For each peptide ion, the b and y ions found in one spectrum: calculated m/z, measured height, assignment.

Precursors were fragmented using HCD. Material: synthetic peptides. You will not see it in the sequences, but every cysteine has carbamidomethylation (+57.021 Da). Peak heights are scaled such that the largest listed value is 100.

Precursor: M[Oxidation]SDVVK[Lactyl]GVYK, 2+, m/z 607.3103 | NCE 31
m/z: 147.113; h: 65; id: y1+
m/z: 235.075; h: 64; id: b2+
m/z: 310.176; h: 48; id: y2+
m/z: 350.102; h: 39; id: b3+
m/z: 383.229; h: 15; id: y6++
m/z: 403.192; h: 1; id: b7++
m/z: 409.245; h: 5; id: y3+
m/z: 432.763; h: 3; id: y7++
m/z: 449.170; h: 29; id: b4+
m/z: 466.266; h: 71; id: y4+
m/z: 548.238; h: 7; id: b5+
m/z: 666.382; h: 100; id: y5+
m/z: 748.355; h: 5; id: b6+
m/z: 765.451; h: 96; id: y6+
m/z: 805.376; h: 5; id: b7+
m/z: 864.519; h: 41; id: y7+
m/z: 904.444; h: 5; id: b8+
m/z: 979.546; h: 42; id: y8+
m/z: 1066.578; h: 36; id: y9+
m/z: 1067.508; h: 2; id: b9+

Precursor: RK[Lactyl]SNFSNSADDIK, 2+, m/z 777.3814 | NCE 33
m/z: 147.113; h: 54; id: y1+
m/z: 260.197; h: 37; id: y2+
m/z: 375.224; h: 11; id: y3+
m/z: 444.257; h: 3; id: b3+
m/z: 490.251; h: 8; id: y4+
m/z: 497.241; h: 5; id: b8++
m/z: 558.299; h: 6; id: b4+
m/z: 561.288; h: 3; id: y5+
m/z: 590.273; h: 4; id: b10++
m/z: 647.787; h: 3; id: b11++
m/z: 705.368; h: 11; id: b5+
m/z: 792.400; h: 8; id: b6+
m/z: 906.443; h: 13; id: b7+
m/z: 993.475; h: 4; id: b8+
m/z: 1064.512; h: 7; id: b9+
m/z: 1179.539; h: 21; id: b10+
m/z: 1294.566; h: 100; id: b11+
m/z: 1407.650; h: 12; id: b12+

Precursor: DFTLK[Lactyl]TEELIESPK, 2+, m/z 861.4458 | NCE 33
m/z: 147.113; h: 76; id: y1+
m/z: 244.166; h: 36; id: y2+
m/z: 263.103; h: 49; id: b2+
m/z: 331.198; h: 47; id: y3+
m/z: 364.150; h: 59; id: b3+
m/z: 460.240; h: 11; id: y4+
m/z: 573.324; h: 16; id: y5+
m/z: 686.408; h: 26; id: y6+
m/z: 815.451; h: 11; id: y7+
m/z: 944.494; h: 34; id: y8+
m/z: 1045.541; h: 100; id: y9+
m/z: 1245.657; h: 90; id: y10+
m/z: 1358.741; h: 14; id: y11+

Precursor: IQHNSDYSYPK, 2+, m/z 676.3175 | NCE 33
m/z: 147.113; h: 15; id: y1+
m/z: 242.150; h: 12; id: b2+
m/z: 244.166; h: 100; id: y2+
m/z: 379.209; h: 17; id: b3+
m/z: 407.229; h: 11; id: y3+
m/z: 493.252; h: 4; id: b4+
m/z: 494.261; h: 6; id: y4+
m/z: 555.746; h: 62; id: y9++
m/z: 580.284; h: 2; id: b5+
m/z: 619.775; h: 3; id: y10++
m/z: 657.324; h: 13; id: y5+
m/z: 695.311; h: 6; id: b6+
m/z: 772.351; h: 3; id: y6+
m/z: 858.374; h: 7; id: b7+
m/z: 859.383; h: 17; id: y7+
m/z: 945.406; h: 7; id: b8+
m/z: 973.426; h: 39; id: y8+
m/z: 1108.469; h: 6; id: b9+
m/z: 1110.485; h: 42; id: y9+

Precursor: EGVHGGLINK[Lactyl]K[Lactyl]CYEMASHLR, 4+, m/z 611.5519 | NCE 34
m/z: 175.119; h: 32; id: y1+
m/z: 187.071; h: 3; id: b2+
m/z: 213.135; h: 4; id: y3++
m/z: 256.651; h: 9; id: y4++
m/z: 288.203; h: 33; id: y2+
m/z: 292.169; h: 5; id: y5++
m/z: 325.666; h: 2; id: b7++
m/z: 357.689; h: 10; id: y6++
m/z: 422.211; h: 6; id: y7++
m/z: 423.199; h: 19; id: b4+
m/z: 425.262; h: 30; id: y3+
m/z: 480.220; h: 5; id: b5+
m/z: 503.742; h: 14; id: y8++
m/z: 512.294; h: 77; id: y4+
m/z: 537.242; h: 26; id: b6+
m/z: 539.288; h: 9; id: b10++
m/z: 583.331; h: 96; id: y5+
m/z: 639.346; h: 2; id: b11++
m/z: 650.326; h: 100; id: b7+
m/z: 655.329; h: 2; id: y15+++
m/z: 714.372; h: 91; id: y6+
m/z: 763.410; h: 46; id: b8+
m/z: 843.414; h: 89; id: y7+
m/z: 877.453; h: 34; id: b9+
m/z: 1006.477; h: 69; id: y8+
m/z: 1077.569; h: 40; id: b10+
m/z: 1277.685; h: 3; id: b11+

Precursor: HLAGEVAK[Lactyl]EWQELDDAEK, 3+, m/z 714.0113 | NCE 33
m/z: 147.113; h: 59; id: y1+
m/z: 251.150; h: 46; id: b2+
m/z: 276.155; h: 15; id: y2+
m/z: 322.187; h: 36; id: b3+
m/z: 347.193; h: 19; id: y3+
m/z: 462.219; h: 33; id: y4+
m/z: 508.251; h: 35; id: b5+
m/z: 577.246; h: 31; id: y5+
m/z: 597.301; h: 14; id: b10++
m/z: 607.320; h: 77; id: b6+
m/z: 678.357; h: 65; id: b7+
m/z: 690.330; h: 49; id: y6+
m/z: 819.373; h: 83; id: y7+
m/z: 878.473; h: 56; id: b8+
m/z: 947.432; h: 38; id: y8+
m/z: 1007.516; h: 100; id: b9+
m/z: 1133.511; h: 64; id: y9+
m/z: 1262.554; h: 18; id: y10+

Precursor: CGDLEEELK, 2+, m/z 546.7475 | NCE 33
m/z: 147.113; h: 55; id: y1+
m/z: 218.059; h: 42; id: b2+
m/z: 260.197; h: 65; id: y2+
m/z: 333.086; h: 100; id: b3+
m/z: 380.708; h: 2; id: y6++
m/z: 389.239; h: 28; id: y3+
m/z: 446.170; h: 9; id: b4+
m/z: 518.282; h: 47; id: y4+
m/z: 575.213; h: 6; id: b5+
m/z: 647.325; h: 72; id: y5+
m/z: 704.256; h: 6; id: b6+
m/z: 760.409; h: 67; id: y6+
m/z: 833.298; h: 6; id: b7+
m/z: 875.436; h: 86; id: y7+
m/z: 932.457; h: 80; id: y8+

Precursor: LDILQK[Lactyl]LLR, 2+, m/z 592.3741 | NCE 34
m/z: 175.119; h: 100; id: y1+
m/z: 229.118; h: 41; id: b2+
m/z: 288.203; h: 24; id: y2+
m/z: 601.403; h: 25; id: y4+
m/z: 729.462; h: 40; id: y5+
m/z: 842.546; h: 33; id: y6+
m/z: 1070.657; h: 23; id: y8+

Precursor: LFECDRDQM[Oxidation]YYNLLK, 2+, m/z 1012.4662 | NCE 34
m/z: 147.113; h: 100; id: y1+
m/z: 260.197; h: 80; id: y2+
m/z: 261.160; h: 35; id: b2+
m/z: 373.281; h: 25; id: y3+
m/z: 487.324; h: 23; id: y4+
m/z: 532.727; h: 23; id: b8++
m/z: 650.387; h: 20; id: y5+

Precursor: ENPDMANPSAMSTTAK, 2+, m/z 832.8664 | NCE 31
m/z: 147.113; h: 35; id: y1+
m/z: 218.150; h: 10; id: y2+
m/z: 244.093; h: 19; id: b2+
m/z: 319.198; h: 4; id: y3+
m/z: 420.245; h: 4; id: y4+
m/z: 456.173; h: 16; id: b4+
m/z: 507.277; h: 17; id: y5+
m/z: 587.213; h: 6; id: b5+
m/z: 638.318; h: 11; id: y6+
m/z: 658.250; h: 6; id: b6+
m/z: 709.355; h: 9; id: y7+
m/z: 711.324; h: 26; id: y14++
m/z: 796.387; h: 9; id: y8+
m/z: 893.440; h: 100; id: y9+
m/z: 956.378; h: 4; id: b9+
m/z: 1007.483; h: 37; id: y10+
m/z: 1078.520; h: 32; id: y11+
m/z: 1209.560; h: 11; id: y12+
m/z: 1245.487; h: 1; id: b12+
m/z: 1324.587; h: 3; id: y13+
m/z: 1421.640; h: 13; id: y14+